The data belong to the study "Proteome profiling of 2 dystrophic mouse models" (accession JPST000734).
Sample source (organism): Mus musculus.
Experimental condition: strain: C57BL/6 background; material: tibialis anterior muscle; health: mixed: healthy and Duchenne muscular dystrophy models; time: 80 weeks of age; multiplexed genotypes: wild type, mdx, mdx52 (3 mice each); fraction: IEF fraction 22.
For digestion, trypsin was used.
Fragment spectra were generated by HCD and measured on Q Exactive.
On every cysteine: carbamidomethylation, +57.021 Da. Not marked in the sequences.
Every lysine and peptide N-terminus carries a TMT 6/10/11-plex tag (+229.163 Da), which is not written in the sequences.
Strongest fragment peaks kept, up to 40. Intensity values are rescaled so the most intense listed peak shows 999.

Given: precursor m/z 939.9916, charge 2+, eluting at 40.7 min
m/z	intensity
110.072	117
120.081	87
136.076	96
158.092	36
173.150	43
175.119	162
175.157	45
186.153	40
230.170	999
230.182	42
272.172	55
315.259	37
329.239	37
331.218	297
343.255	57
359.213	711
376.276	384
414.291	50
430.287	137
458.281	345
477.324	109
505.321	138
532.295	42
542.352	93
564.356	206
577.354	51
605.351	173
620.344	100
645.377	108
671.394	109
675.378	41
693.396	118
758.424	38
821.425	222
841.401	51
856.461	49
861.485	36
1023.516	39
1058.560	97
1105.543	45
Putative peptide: EVFTDTTYESTK [0.99]
Modified residues: only the fixed ones
Formula: C78[13C]8H133N15[15N]2O29
Explained intensity: 73%
Bonds covered: 9 of 11
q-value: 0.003
From protein: Myosin-binding protein C, fast-type (Mybpc2, Q5XKE0)
Position in protein: 686-697
Protein's organism: Mus musculus
Ions assigned: 120.08 imm. F, 136.08 imm. Y, 230.17 tag ion, 331.22 a_1, 359.21 b_1, 376.28 y_1, 430.29 a_2, 458.28 b_2, 477.32 y_2, 564.36 y_3, 577.35 a_3, 605.35 b_3, 693.40 y_4, 821.43 b_5, 856.46 y_5, 1023.52 b_7, 1058.56 y_7